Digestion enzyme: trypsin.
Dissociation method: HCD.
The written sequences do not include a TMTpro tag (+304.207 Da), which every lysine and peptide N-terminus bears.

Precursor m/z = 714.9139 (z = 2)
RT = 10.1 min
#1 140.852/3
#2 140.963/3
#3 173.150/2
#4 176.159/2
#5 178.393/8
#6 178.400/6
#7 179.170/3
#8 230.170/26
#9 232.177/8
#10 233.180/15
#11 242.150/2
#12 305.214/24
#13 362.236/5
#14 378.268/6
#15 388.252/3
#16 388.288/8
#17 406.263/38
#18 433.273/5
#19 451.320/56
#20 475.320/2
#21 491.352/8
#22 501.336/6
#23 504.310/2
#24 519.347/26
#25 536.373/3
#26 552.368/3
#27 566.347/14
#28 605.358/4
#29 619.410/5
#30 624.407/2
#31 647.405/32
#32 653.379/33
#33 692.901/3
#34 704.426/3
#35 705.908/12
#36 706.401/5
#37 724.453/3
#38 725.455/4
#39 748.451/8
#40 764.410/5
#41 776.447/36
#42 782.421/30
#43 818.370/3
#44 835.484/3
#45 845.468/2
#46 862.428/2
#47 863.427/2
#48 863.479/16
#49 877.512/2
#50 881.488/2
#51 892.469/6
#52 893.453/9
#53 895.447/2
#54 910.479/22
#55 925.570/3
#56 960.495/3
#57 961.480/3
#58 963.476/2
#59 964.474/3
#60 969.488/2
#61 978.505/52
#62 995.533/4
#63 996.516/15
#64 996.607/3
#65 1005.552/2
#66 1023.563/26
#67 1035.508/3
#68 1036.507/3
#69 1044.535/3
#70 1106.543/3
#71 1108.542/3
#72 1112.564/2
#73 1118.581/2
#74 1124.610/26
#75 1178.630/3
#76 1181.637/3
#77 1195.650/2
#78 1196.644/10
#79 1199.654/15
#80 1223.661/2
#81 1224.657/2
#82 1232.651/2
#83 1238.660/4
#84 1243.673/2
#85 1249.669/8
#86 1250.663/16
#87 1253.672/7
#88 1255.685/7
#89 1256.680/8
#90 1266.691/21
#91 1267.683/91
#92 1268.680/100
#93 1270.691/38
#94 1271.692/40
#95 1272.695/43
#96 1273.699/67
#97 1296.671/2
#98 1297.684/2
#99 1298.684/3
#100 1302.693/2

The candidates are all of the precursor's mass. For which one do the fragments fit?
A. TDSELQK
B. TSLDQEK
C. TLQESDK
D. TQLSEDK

C fits best. Tally of matched b and y ions: 4 for A, 4 for B, 12 for C and 8 for D.

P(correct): 0.99
Interpreted peaks: whole tag 305.214, a1 378.268, b1 406.263, y1 451.320, a2 491.352, b2-H2O 501.336, b2 519.347, y2 566.347, a3 619.410, b3 647.405, y3 653.379, parent-H2O++ 705.908, parent-NH3++ 706.401, a4 748.451, y4-H2O 764.410, b4 776.447, y4 782.421, a5 835.484, b5-H2O 845.468, b5 863.479, y5-H2O 892.469, y5-NH3 893.453, y5 910.479, b6-H2O 960.495, b6-NH3 961.480, b6 978.505, y6-H2O 1005.552, y6 1023.563